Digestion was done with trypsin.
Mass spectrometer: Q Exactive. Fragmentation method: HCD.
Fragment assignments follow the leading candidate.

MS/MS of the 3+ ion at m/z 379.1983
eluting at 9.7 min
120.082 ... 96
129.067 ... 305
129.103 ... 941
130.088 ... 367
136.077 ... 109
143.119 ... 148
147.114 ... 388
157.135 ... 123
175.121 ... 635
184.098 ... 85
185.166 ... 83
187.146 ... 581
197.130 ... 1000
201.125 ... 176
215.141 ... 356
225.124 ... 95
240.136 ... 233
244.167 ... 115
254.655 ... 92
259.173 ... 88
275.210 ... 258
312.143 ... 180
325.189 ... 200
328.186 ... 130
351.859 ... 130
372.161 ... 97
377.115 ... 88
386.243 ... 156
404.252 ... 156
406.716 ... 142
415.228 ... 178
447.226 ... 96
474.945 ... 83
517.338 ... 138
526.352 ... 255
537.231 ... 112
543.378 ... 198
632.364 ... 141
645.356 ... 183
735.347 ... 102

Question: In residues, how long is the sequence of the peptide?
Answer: It contains 9 residues.

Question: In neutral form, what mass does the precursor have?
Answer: 1134.573 Da, found by subtracting 1.00728 from the m/z and multiplying the difference by 3.

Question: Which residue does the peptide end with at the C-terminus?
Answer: Lysine [K].

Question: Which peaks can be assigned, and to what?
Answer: 147.114: y_1; 275.210: y_2; 404.252: y_3; 517.338: y_4; 259.173: y_4++; 632.364: y_5; 447.226: y_7++; 129.103: y_1-H2O; 130.088: y_1-NH3; 386.243: y_3-H2O; 415.228: y_7-CH4SO++; 225.124: b_2-H2O; 372.161: b_3-H2O; 215.141: a_2; 377.115: internal-M[+15.9949]ND

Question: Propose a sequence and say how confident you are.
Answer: EIM[+15.9949]NDLEKK
Match confidence: 99%

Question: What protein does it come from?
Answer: DNA mismatch repair protein Msh2 (MSH2, P43246), residues 483 to 491.

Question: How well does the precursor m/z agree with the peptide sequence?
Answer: Theoretical m/z 379.1936; mass error +12.3 ppm.

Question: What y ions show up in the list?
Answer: y1, y2, y3, y4, y5 and y7.

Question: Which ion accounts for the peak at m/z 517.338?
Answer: mz=517.338; ion=y_4; description=the last 4 residues (LEKK), charge 1+